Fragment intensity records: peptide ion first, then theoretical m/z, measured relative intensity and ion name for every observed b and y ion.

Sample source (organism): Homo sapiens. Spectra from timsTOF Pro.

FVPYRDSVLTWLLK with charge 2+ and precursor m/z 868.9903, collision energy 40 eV
MZ 373.281 INT 777 <y3+>; MZ 872.560 INT 460 <y7+>; MZ 964.489 INT 919 <b8+>; MZ 1178.620 INT 999 <b10+>; MZ 1364.700 INT 333 <b11+>; MZ 1477.784 INT 602 <b12+>

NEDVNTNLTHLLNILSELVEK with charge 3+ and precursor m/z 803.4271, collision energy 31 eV
MZ 244.093 INT 439 <b2+>; MZ 359.120 INT 328 <b3+>; MZ 458.188 INT 560 <b4+>; MZ 488.308 INT 267 <y4+>; MZ 569.760 INT 999 <b10++>; MZ 572.231 INT 343 <b5+>; MZ 626.302 INT 111 <b11++>; MZ 673.279 INT 446 <b6+>
MZ 704.383 INT 259 <y6+>; MZ 739.865 INT 686 <b13++>; MZ 754.938 INT 454 <y13++>; MZ 787.322 INT 267 <b7+>; MZ 796.407 INT 541 <b14++>; MZ 817.467 INT 255 <y7+>; MZ 900.406 INT 374 <b8+>; MZ 919.025 INT 317 <y16++>
MZ 976.047 INT 397 <y17++>; MZ 1025.581 INT 317 <y18++>; MZ 1044.594 INT 122 <y9+>; MZ 1067.063 INT 294 <b19++>; MZ 1083.094 INT 359 <y19++>

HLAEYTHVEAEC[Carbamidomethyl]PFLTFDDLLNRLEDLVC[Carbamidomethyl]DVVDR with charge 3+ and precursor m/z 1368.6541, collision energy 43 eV
MZ 488.283 INT 431 <y4+>; MZ 603.310 INT 340 <y5+>; MZ 614.293 INT 306 <b5+>; MZ 715.341 INT 116 <b6+>; MZ 951.468 INT 999 <b8+>; MZ 975.493 INT 146 <y8+>

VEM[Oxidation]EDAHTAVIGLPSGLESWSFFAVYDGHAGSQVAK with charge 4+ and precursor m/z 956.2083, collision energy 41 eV
MZ 414.663 INT 452 <b7++>; MZ 427.728 INT 782 <y9++>; MZ 465.187 INT 542 <b8++>; MZ 485.241 INT 389 <y10++>; MZ 500.706 INT 470 <b9++>; MZ 550.240 INT 999 <b10++>; MZ 566.773 INT 357 <y11++>; MZ 589.330 INT 335 <y6+>
MZ 606.782 INT 411 <b11++>; MZ 635.293 INT 542 <b12++>; MZ 660.367 INT 565 <y7+>; MZ 691.835 INT 393 <b13++>; MZ 725.360 INT 642 <y14++>; MZ 798.894 INT 443 <y15++>; MZ 842.410 INT 249 <y16++>; MZ 854.448 INT 235 <y9+>
MZ 929.367 INT 244 <b8+>; MZ 969.475 INT 325 <y10+>; MZ 978.966 INT 664 <y18++>; MZ 1000.404 INT 289 <b9+>; MZ 1043.487 INT 420 <y19++>; MZ 1099.472 INT 457 <b10+>; MZ 1132.538 INT 226 <y11+>; MZ 1172.056 INT 312 <y22++>
MZ 1212.557 INT 497 <b11+>; MZ 1220.582 INT 194 <y23++>; MZ 1231.607 INT 230 <y12+>; MZ 1382.662 INT 118 <b13+>; MZ 1449.712 INT 104 <y14+>

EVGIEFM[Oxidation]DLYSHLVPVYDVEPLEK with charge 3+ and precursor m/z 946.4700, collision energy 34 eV
MZ 286.140 INT 567 <b3+>; MZ 486.292 INT 534 <y4+>; MZ 594.811 INT 999 <y10++>; MZ 714.403 INT 307 <y6+>; MZ 775.863 INT 358 <b13++>; MZ 825.398 INT 307 <b14++>; MZ 829.430 INT 288 <y7+>; MZ 873.924 INT 42 <b15++>
MZ 894.464 INT 599 <y15++>; MZ 923.458 INT 734 <b16++>; MZ 1188.615 INT 190 <y10+>; MZ 1220.093 INT 390 <y20++>; MZ 1281.627 INT 42 <b22++>; MZ 1287.683 INT 242 <y11+>; MZ 1305.146 INT 349 <y22++>

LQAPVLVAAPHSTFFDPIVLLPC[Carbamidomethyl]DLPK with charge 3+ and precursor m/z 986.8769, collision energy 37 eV
MZ 313.187 INT 812 <b3+>; MZ 509.308 INT 544 <b5+>; MZ 622.392 INT 560 <b6+>; MZ 632.870 INT 999 <y11++>; MZ 721.461 INT 910 <b7+>; MZ 729.360 INT 707 <y6+>; MZ 842.444 INT 910 <y7+>; MZ 847.949 INT 853 <b16++>
MZ 955.528 INT 666 <y8+>; MZ 1002.551 INT 512 <b19++>; MZ 1048.548 INT 959 <y18++>; MZ 1054.597 INT 650 <y9+>; MZ 1119.585 INT 528 <y20++>; MZ 1167.681 INT 520 <y10+>; MZ 1359.240 INT 341 <y25++>

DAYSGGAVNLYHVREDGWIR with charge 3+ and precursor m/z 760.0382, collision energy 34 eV
MZ 350.135 INT 291 <b3+>; MZ 437.167 INT 121 <b4+>; MZ 466.241 INT 265 <y7++>; MZ 515.775 INT 248 <y8++>; MZ 531.304 INT 179 <y4+>; MZ 551.210 INT 267 <b6+>; MZ 622.247 INT 187 <b7+>; MZ 665.836 INT 196 <y10++>
MZ 722.378 INT 136 <y11++>; MZ 775.373 INT 22 <y6+>; MZ 779.400 INT 207 <y12++>; MZ 828.934 INT 344 <y13++>; MZ 864.452 INT 213 <y14++>; MZ 892.963 INT 205 <y15++>; MZ 921.474 INT 194 <y16++>; MZ 964.990 INT 999 <y17++>
MZ 1046.522 INT 172 <y18++>; MZ 1330.665 INT 136 <y10+>

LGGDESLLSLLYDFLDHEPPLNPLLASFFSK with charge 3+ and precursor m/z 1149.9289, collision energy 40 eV
MZ 343.161 INT 276 <b4+>; MZ 472.204 INT 766 <b5+>; MZ 559.236 INT 525 <b6+>; MZ 672.320 INT 327 <b7+>; MZ 715.906 INT 999 <y13++>; MZ 785.404 INT 474 <b8+>; MZ 985.520 INT 542 <b10+>; MZ 1098.604 INT 491 <b11+>
MZ 1123.615 INT 491 <y10+>; MZ 1232.133 INT 405 <y21++>